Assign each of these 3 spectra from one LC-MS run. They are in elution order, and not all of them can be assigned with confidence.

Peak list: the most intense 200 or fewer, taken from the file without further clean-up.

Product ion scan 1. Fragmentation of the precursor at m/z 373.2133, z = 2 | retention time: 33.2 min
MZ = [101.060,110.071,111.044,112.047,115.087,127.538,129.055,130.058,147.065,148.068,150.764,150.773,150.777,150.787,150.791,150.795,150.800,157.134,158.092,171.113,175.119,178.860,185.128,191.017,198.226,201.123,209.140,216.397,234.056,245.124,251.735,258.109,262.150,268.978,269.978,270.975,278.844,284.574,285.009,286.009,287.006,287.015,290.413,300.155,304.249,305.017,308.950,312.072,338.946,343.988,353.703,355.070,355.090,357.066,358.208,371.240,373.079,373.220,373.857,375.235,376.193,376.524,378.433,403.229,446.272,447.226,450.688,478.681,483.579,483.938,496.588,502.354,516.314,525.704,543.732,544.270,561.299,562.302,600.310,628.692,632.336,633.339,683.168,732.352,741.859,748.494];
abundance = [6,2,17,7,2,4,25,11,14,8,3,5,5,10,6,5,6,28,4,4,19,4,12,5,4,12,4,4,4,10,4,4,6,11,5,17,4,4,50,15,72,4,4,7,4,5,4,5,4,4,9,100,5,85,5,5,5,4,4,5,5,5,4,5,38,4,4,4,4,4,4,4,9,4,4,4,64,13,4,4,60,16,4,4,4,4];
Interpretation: IADALSR
Est. probability: 90%
Other contenders: LADALSR (5%)
Mass error: -1.3 ppm; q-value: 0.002
Peak labels (top candidate):
175.119	y1
262.150	y2
375.235	y3
446.272	y4
561.299	y5
632.336	y6
185.128	b2
300.155	b3
158.092	y1-NH3
245.124	y2-NH3
358.208	y3-NH3
544.270	y5-NH3
157.134	a2
258.109	int. ADA
562.302	y5 isotope
633.339	y6 isotope

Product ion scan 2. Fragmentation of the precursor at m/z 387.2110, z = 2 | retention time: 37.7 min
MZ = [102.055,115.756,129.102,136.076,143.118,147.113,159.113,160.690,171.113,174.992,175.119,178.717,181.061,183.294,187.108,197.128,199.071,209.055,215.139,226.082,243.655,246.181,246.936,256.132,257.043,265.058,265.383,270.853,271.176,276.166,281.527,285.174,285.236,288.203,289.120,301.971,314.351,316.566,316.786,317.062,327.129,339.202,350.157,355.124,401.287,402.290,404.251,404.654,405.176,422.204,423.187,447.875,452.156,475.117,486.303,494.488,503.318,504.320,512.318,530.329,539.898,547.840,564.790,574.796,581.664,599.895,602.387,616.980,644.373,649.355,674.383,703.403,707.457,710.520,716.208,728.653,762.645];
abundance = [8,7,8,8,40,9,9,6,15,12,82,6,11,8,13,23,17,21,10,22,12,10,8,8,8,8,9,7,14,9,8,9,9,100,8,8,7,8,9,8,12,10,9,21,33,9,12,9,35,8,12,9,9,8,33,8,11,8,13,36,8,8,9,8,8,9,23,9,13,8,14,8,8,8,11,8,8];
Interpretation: no reliable match

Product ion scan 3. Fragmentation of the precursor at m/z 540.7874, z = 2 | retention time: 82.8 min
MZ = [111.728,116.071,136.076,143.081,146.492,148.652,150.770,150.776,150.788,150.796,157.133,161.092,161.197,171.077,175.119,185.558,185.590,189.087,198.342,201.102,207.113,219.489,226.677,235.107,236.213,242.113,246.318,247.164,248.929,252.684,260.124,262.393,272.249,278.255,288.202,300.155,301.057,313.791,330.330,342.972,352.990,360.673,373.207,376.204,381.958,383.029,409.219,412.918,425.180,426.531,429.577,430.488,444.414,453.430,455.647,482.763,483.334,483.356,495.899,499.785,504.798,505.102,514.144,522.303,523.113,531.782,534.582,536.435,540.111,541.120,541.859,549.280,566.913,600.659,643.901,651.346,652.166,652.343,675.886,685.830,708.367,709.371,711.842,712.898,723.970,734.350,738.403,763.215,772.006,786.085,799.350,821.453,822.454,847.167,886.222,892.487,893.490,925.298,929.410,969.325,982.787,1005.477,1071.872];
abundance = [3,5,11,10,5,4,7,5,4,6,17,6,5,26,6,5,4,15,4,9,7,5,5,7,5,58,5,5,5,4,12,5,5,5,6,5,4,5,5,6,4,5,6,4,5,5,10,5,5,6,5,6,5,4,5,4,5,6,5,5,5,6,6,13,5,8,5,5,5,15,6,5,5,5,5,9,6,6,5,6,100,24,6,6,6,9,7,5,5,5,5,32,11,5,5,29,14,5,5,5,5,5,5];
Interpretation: unidentified

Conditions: Sample origin: Chlamydomonas reinhardtii. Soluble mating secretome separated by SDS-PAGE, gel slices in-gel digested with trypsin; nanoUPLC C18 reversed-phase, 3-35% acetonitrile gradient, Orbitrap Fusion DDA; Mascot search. Recorded for this sample: material: soluble secretome of mating gametes; extract: SDS-PAGE gel slice, tryptic digest. The proteins had been digested by trypsin. Spectra from Orbitrap Fusion.